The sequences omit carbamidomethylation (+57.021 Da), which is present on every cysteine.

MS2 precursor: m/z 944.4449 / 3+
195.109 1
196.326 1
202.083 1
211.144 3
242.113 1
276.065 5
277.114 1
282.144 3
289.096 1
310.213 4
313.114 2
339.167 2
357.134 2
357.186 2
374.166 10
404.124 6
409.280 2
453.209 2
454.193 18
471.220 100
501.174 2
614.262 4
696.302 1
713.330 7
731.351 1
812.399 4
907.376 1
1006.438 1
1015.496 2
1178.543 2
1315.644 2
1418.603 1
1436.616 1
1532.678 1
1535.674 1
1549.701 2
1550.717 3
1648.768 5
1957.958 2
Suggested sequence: DCQPLVVGGQEYKEDLGTNSGLPPSGN (0.90)
Mods: only the fixed ones | Theoretical neutral mass: 2830.3080 Da | Precursor error: +1.7 ppm | Share of listed intensity explained: 86% | Species: Sordaria macrospora | Measured neutral mass: 2830.313 Da | Residues the ladder does not order: D1-C2, G8-E11, Y12-L22, S25-N27
Interpreted peaks:
277.11 → y3
374.17 → y4
471.22 → y5
1648.77 → y16
276.07 → b2
404.12 → b3
501.17 → b4
614.26 → b5
713.33 → b6
812.40 → b7
453.21 → y5-H2O
454.19 → y5-NH3
696.30 → b6-NH3
202.08 → internal NS
211.14 → internal PL
242.11 → internal PSG
282.14 → internal PPS
289.10 → internal CQ
310.21 → internal PLV
339.17 → internal PPSG
409.28 → internal PLVV

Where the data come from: Source organism: Sordaria macrospora. Sample details: strain: R19027 (wild type); genotype: wild type; genome: PRJNA391581; material: mycelium; time: 7 days; medium: BMM liquid medium; method: trypsin digestion, pH 8. Peptides were produced with trypsin as the protease.